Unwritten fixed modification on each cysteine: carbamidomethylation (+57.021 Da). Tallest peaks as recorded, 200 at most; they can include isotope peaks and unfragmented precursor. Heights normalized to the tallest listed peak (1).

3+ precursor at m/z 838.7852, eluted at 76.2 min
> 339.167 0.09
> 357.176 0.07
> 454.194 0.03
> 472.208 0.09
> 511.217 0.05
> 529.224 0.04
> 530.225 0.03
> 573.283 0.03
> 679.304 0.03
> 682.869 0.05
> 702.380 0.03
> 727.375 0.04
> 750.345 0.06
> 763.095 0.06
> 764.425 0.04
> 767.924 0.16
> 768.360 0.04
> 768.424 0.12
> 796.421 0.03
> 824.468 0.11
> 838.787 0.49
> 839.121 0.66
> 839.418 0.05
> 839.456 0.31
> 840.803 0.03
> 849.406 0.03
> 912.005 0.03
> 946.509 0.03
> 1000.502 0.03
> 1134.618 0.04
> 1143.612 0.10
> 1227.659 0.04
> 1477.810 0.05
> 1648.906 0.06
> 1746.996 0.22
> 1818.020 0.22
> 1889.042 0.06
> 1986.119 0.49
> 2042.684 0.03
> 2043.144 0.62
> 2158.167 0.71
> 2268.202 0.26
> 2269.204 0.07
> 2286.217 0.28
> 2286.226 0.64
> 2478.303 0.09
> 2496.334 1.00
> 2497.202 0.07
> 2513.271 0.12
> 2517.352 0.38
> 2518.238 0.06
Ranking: {"EVQDGPAAVIGLRPGDVITHLDNK": "99%"}
Modifications: none
Elemental formula: C109H180N32O36
Theoretical neutral mass: 2513.3238 Da
Error: +4.0 ppm
Bonds covered: 13 of 23
Observed mass: 2513.334 Da
Fragment matches:
727.375 → y6
682.869 → y12++
1477.810 → y13
767.924 → y14++
824.468 → y15++
1746.996 → y16
1818.020 → y17
1986.119 → y19
2043.144 → y20
2158.167 → y21
2286.217 → y22
1143.612 → y22++
357.176 → b3
472.208 → b4
529.224 → b5
768.360 → b8
702.380 → b14++
1889.042 → b19
2268.202 → y22-H2O
1134.618 → y22-H2O++
339.167 → b3-H2O
454.194 → b4-H2O
511.217 → b5-H2O
679.304 → b7-H2O
750.345 → b8-H2O
849.406 → b9-H2O
838.787 → prec+++
768.424 → y14++ iso1
839.121 → prec+++ iso1
839.456 → prec+++ iso2
2269.204 → y22-H2O iso1

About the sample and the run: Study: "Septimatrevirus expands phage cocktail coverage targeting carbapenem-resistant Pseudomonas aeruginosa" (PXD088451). Digestion enzyme: trypsin. The experiment used timsTOF HT as its mass spectrometer.